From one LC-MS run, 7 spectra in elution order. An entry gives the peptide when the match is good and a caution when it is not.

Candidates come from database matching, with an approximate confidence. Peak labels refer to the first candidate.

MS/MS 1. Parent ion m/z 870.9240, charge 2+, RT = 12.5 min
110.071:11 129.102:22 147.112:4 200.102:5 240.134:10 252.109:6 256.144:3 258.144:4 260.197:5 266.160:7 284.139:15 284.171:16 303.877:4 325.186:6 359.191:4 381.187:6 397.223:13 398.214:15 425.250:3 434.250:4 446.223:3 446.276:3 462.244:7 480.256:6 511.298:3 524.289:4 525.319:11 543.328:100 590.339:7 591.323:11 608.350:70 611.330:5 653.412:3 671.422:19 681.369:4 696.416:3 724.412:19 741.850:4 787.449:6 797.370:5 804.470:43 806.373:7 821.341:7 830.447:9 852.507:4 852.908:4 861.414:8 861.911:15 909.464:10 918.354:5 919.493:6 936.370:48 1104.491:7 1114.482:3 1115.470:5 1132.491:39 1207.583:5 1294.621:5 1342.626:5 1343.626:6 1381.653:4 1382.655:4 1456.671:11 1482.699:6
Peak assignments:
y1	147.11
y2	284.17
y3	398.21
y4	511.30
y5	608.35
y7	804.47
y8	919.49
y10	1207.58
y11	1294.62
y12	1381.65
y13	1482.70
y13(2+)	741.85
y14(2+)	806.37
b2	258.14
b3	359.19
b4	446.22
b7	821.34
b8	936.37
b10	1132.49
b12	1342.63
b13	1456.67
b14(2+)	797.37
y1-18	129.10
y2-18	266.16
y3-17	381.19
y5-17	591.32
y7-17	787.45
b2-18	240.13
b8-18	918.35
b10-18	1114.48
b10-17	1115.47
a10	1104.49
precursor-18(2+)	861.41
precursor-17(2+)	861.91
NH internal	252.11
PIN internal	325.19
PINH internal	462.24
imm(H)	110.07
b12 M+1	1343.63
y12 M+1	1382.66
Ranking:
#1 KETSSC[Carbamidomethyl]QDPVPINHK as its M+1 isotope	99%
Neutral mass: 1739.833 Da (M+1 peak)
Order taken from the database: C6-Q7, P9-V10

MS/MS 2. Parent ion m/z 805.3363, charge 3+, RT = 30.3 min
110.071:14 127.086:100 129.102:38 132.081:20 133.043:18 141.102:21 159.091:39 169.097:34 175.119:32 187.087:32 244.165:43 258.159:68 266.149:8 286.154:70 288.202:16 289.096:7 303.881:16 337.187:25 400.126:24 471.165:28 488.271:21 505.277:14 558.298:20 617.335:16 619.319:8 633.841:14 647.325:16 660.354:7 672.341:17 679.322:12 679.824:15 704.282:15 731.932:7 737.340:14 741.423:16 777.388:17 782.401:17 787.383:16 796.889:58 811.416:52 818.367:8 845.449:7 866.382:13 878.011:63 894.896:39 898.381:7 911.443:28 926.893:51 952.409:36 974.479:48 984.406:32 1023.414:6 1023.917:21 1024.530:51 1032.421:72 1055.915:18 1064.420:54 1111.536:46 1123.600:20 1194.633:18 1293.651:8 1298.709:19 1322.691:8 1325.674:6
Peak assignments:
y1	175.12
y2	288.20
y5	617.34
y7	811.42
y8	974.48
y9	1111.54
y11(2+)	679.32
y13(2+)	818.37
y14(2+)	898.38
y15(2+)	926.89
y16(2+)	984.41
y17(2+)	1064.42
b2	286.15
y11-64(2+)	647.33
y14-64(2+)	866.38
y15-64(2+)	894.90
y16-64(2+)	952.41
y17-64(2+)	1032.42
y17-17(2+)	1055.92
a2	258.16
imm(H)	110.07
imm(C(cam))	133.04
imm(W)	159.09
y11(2+) M+1	679.82
Ranking:
#1 VWC[Carbamidomethyl]DGC[Carbamidomethyl]YDM[Oxidation]VHYGHSNQLR as its M+1 isotope	99%
Neutral mass: 2412.987 Da (M+1 peak)
Order taken from the database: V1-W2, Y7-D8, M9-V10, G13-H14, S15-Q17

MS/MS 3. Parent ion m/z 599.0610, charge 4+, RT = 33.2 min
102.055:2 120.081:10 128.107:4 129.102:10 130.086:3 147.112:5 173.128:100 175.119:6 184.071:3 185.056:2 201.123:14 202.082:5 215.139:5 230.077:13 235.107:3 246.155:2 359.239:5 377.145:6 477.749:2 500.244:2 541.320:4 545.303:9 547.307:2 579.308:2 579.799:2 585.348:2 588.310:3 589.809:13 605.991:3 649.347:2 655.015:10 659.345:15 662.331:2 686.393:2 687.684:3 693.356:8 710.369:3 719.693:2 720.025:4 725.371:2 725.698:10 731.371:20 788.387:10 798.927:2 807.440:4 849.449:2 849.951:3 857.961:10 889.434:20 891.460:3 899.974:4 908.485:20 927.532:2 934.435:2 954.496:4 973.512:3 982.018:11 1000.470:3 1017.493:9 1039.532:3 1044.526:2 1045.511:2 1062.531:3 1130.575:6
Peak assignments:
y1	175.12
y2	246.16
y3	359.24
y5	545.30
y6	659.35
y7	788.39
y8	889.43
y9	1017.49
y10	1130.58
y14(2+)	807.44
y15(2+)	857.96
y16(2+)	908.49
y16(3+)	605.99
y17(2+)	982.02
y17(3+)	655.02
y18(2+)	1039.53
y18(3+)	693.36
y19(3+)	731.37
b2	201.12
y9-17	1000.47
y9-18(2+)	500.24
y14-17(2+)	798.93
y15-17(2+)	849.45
y16-17(2+)	899.97
y17-17(2+)	973.51
b9-18	1045.51
a2	173.13
ND-28 internal	202.08
ND internal	230.08
NDF internal	377.15
imm(E)	102.06
imm(F)	120.08
y15-17(2+) M+1	849.95
Ranking:
#1 SLNDFTTQRAKLQTENGELAR as its M+1 isotope	99%
Neutral mass: 2392.215 Da (M+1 peak)
Order taken from the database: S1-L2, Q8-K11, G17-E18

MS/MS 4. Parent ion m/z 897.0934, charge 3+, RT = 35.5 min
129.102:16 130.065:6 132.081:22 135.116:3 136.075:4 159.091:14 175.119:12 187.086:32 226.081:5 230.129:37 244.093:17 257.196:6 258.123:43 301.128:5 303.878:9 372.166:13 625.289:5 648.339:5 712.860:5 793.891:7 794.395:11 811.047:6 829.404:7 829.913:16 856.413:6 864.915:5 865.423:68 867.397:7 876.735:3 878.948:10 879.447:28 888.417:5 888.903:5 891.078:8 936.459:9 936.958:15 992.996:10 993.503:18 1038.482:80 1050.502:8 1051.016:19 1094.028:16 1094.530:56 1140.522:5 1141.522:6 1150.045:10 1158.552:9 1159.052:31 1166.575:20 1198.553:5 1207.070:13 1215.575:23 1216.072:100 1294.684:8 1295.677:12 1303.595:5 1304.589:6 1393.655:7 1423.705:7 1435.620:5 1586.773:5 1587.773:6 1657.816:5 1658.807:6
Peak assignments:
y1	175.12
y5	625.29
y9	1038.48
y10	1166.58
y11	1294.68
y12	1423.71
y13	1586.77
y13(2+)	793.89
y14	1657.82
y14(2+)	829.40
y15(2+)	878.95
y16(2+)	936.46
y17(2+)	993.00
y18(2+)	1050.50
y19(2+)	1094.03
y20(2+)	1158.55
y21(2+)	1215.58
b2	258.12
b3	372.17
y20-17(2+)	1150.05
y21-17(2+)	1207.07
b15-18(2+)	864.92
a2	230.13
NE-18 internal	226.08
NE internal	244.09
KK internal	257.20
WN internal	301.13
imm(Y)	136.08
imm(W)	159.09
y13(2+) M+1	794.40
b15-18(2+) M+1	865.42
y15(2+) M+1	879.45
y16(2+) M+1	936.96
y17(2+) M+1	993.50
y19(2+) M+1	1094.53
y20(2+) M+1	1159.05
y21(2+) M+1	1216.07
y11 M+1	1295.68
y13 M+1	1587.77
y14 M+1	1658.81
Ranking:
#1 AWNESDLDVAYEKKPSQTASYER as its M+2 isotope	99%
Neutral mass: 2688.258 Da (M+2 peak)
Order taken from the database: A1-W2, P15-T18, A19-E22

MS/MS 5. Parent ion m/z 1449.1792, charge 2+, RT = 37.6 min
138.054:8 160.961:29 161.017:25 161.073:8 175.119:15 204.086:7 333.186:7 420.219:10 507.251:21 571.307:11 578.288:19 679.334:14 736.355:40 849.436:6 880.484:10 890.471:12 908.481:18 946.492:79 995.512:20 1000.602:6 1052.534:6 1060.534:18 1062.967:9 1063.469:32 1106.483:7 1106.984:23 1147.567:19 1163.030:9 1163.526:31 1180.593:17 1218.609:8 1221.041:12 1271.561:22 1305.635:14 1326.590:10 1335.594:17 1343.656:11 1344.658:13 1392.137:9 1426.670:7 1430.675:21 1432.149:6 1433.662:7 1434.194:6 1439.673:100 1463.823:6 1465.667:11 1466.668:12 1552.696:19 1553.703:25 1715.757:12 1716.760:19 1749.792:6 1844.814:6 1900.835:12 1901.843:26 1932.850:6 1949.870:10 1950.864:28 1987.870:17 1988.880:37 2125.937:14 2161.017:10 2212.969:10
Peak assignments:
y1	175.12
y3	333.19
y4	420.22
y5	507.25
y6	578.29
y7	679.33
y8	736.36
y9	849.44
y10	946.49
y11	1060.53
y12	1147.57
y13	1218.61
y14	1305.64
y15	1465.67
y16	1552.70
y17	1715.76
y19	1900.84
y20	1987.87
y21(2+)	1062.97
y22(2+)	1106.48
y23(2+)	1163.03
b5	571.31
b8	908.48
b9	995.51
b10	1052.53
b11	1180.59
b12	1343.66
b13	1430.68
b18	1949.87
y26-17(2+)	1326.59
b8-18	890.47
b18-17	1932.85
a8	880.48
precursor-17(2+)	1439.67
y21(2+) M+1	1063.47
y22(2+) M+1	1106.98
y23(2+) M+1	1163.53
b12 M+1	1344.66
y15 M+1	1466.67
y16 M+1	1553.70
y17 M+1	1716.76
y19 M+1	1901.84
b18 M+1	1950.86
y20 M+1	1988.88
Ranking:
#1 ILQTDLSHSGQYSC[Carbamidomethyl]SASNPLGTASSSAR as its M+2 isotope	99%
Neutral mass: 2896.344 Da (M+2 peak)
Order taken from the database: I1-D5, S26-A27

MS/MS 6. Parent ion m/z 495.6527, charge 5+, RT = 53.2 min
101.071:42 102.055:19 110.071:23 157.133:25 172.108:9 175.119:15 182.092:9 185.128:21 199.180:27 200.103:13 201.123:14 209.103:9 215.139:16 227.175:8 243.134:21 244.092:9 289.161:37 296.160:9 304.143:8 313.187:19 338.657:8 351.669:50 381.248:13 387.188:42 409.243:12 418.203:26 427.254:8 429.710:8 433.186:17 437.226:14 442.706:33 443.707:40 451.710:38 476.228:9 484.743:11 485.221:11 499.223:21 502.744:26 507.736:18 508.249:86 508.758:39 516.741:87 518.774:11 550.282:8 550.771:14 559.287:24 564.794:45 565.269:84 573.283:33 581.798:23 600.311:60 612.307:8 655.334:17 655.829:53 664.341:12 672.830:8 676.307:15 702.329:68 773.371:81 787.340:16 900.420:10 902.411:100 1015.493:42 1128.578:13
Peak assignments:
y1	175.12
y2	289.16
y3	418.20
y4	565.27
y5	702.33
y5(2+)	351.67
y6	773.37
y6(2+)	387.19
y7	902.41
y7(2+)	451.71
y8	1015.49
y8(2+)	508.25
y9	1128.58
y9(2+)	564.79
y10(2+)	600.31
y11(2+)	664.34
b2	304.14
b3	433.19
b5	676.31
b5(2+)	338.66
b8(2+)	516.74
b9(2+)	573.28
b11(2+)	672.83
y7-18(2+)	442.71
y11-18(2+)	655.33
y11-17(2+)	655.83
b5-64	612.31
b7-17(2+)	443.71
b8-18(2+)	507.74
AL-28 internal	157.13
QA-28 internal	172.11
AL internal	185.13
LI-28 internal	199.18
QA internal	200.10
AH internal	209.10
EL-28 internal	215.14
LI internal	227.18
EL internal	243.13
NE internal	244.09
LQA internal	313.19
ALIE internal	427.25
imm(Q)	101.07
imm(E)	102.06
imm(H)	110.07
Ranking:
#1 RM[Oxidation]EKDLNELQALIEAHFENR as its M+2 isotope	99%
Neutral mass: 2473.227 Da (M+2 peak)
Order taken from the database: R1-M2, K4-D5, L6-E8

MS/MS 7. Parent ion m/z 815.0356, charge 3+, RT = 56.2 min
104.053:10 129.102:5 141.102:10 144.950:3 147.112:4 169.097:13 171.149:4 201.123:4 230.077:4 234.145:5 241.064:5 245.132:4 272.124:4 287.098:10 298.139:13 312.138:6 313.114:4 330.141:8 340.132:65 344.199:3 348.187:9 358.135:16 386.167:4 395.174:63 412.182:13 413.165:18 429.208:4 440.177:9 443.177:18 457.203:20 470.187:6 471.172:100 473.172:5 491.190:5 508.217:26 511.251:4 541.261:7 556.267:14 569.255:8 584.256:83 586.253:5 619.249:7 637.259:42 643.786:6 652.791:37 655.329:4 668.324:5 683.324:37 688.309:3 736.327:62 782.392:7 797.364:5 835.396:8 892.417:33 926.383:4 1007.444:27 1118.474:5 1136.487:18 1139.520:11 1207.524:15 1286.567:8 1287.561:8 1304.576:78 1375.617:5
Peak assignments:
y1	147.11
y2	234.15
y3	348.19
y4	508.22
y5	637.26
y6	736.33
y7	835.40
y8	892.42
y9	1007.44
y10	1136.49
y11	1207.52
y12	1304.58
y12(2+)	652.79
y13	1375.62
y13(2+)	688.31
b2	241.06
b3	340.13
b4	471.17
b5	584.26
b6	683.32
b7	782.39
b11	1139.52
y1-18	129.10
y4-17	491.19
y5-18	619.25
y10-18	1118.47
y12-18	1286.57
y12-18(2+)	643.79
a3	312.14
a4	443.18
a6	655.33
AP-28 internal	141.10
AP internal	169.10
DN internal	230.08
ML internal	245.13
VGD internal	272.12
GDN internal	287.10
PAE internal	298.14
VML internal	344.20
GDNA internal	358.14
VGDN internal	386.17
PAED internal	413.17
PAEDG internal	470.19
PAEDGV internal	569.26
imm(M)	104.05
y12-18 M+1	1287.56
Ranking:
#1 C[Pyro-carbamidomethyl]PVMLVVGDNAPAEDGVVEC[Carbamidomethyl]NSK	75%
#2 another sequence or form	25%
Neutral mass: 2442.085 Da

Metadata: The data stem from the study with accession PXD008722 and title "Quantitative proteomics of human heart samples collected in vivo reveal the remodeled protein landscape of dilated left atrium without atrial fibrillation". The sample originates from Homo sapiens. Sample conditions: material: right atrium biopsy; clinical group: mitral valve regurgitation; fraction: 2. Proteins were subjected to digestion with trypsin. The peptide ions were fragmented by HCD; the mass spectrometer was Q Exactive.